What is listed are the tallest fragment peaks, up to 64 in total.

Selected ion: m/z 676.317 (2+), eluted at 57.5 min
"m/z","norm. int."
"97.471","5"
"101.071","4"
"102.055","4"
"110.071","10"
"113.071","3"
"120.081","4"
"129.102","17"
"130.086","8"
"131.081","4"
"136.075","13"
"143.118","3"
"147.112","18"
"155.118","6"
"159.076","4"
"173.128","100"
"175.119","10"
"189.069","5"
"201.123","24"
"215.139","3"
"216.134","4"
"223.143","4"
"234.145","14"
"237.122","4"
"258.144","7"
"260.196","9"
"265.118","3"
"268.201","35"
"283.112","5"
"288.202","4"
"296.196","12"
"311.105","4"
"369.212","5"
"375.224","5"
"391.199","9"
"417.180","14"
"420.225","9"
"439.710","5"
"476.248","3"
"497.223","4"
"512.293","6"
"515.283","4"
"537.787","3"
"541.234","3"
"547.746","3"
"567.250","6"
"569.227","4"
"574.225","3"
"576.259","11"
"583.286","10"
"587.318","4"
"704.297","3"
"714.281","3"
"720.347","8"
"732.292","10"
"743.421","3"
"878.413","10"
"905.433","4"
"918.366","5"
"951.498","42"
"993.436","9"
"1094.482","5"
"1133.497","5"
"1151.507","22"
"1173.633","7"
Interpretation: SLGTDGTHYWSK
Confidence: 0.99
PTMs: none; Cleavages seen: 9 of 11; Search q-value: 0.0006; Species: Mus musculus; Stretches of unproven order: S1-L2, G6-T7
Ions assigned: 110.071 -> imm H; 129.102 -> y1-H2O; 130.086 -> y1-NH3; 131.081 -> int GT-CO; 136.075 -> imm Y; 147.112 -> y1; 159.076 -> int GT; 173.128 -> a2; 201.123 -> b2; 216.134 -> y2-H2O; 234.145 -> y2; 258.144 -> b3; 420.225 -> y3; 439.710 -> y7^2; 497.223 -> y8^2; 547.746 -> y9^2; 567.250 -> y10-H2O^2; 576.259 -> y10^2; 583.286 -> y4; 720.347 -> y5; 878.413 -> y7; 993.436 -> y8; 1094.482 -> y9; 1133.497 -> y10-H2O; 1151.507 -> y10

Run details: Sample species: Mus musculus. Sample details: genotype: wild type. Enzyme: trypsin. The measurements used Q Exactive Plus as the mass spectrometer and HCD for fragmentation.